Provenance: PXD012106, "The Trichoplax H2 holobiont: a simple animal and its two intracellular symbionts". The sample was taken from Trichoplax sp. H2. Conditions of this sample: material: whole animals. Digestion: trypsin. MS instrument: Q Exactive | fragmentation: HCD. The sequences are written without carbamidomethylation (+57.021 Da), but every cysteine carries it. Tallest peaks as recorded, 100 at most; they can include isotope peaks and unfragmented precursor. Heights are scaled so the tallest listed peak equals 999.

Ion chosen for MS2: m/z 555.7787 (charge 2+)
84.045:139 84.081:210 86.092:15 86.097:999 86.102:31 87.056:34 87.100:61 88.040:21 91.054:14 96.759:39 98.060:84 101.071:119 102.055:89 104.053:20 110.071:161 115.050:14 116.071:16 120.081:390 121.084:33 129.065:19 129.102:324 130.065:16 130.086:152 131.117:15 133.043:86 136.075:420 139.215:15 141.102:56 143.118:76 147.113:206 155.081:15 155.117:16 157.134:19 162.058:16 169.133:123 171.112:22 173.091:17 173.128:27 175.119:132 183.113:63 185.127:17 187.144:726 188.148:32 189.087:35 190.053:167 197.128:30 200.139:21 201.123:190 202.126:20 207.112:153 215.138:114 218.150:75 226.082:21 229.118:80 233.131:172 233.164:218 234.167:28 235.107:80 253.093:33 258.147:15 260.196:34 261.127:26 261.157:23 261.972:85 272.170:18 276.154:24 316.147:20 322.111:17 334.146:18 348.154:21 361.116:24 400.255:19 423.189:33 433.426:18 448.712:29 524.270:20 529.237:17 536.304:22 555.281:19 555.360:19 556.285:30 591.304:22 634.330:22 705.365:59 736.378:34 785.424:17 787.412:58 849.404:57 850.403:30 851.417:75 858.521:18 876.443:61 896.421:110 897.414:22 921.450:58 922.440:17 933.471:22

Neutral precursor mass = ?
Take the m/z, subtract 1.00728, multiply what remains by 2, and you get 1109.543 Da.

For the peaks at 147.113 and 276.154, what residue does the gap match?
Gap: 129.041 | Match: glutamate (E) | Residue mass: 129.043

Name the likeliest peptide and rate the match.
TLCAEFIEK
ID confidence: near certain

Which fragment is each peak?
147.11 = y1, 276.15 = y2, 536.30 = y4, 896.42 = y7, 448.71 = y7 2+, 215.14 = b2, 129.10 = y1-H2O, 130.09 = y1-NH3, 258.15 = y2-H2O, 197.13 = b2-H2O, 187.14 = a2, 348.15 = internal AEF, 361.12 = internal CAE, 84.05 = Imm-E-H2O, 84.08 = Imm-K-NH3, 86.10 = Imm-L/I, 102.06 = Imm-E, 120.08 = Imm-F, 133.04 = Imm-C(cam), 87.10 = Imm-L/I iso1, 121.08 = Imm-F iso1, 188.15 = a2 iso1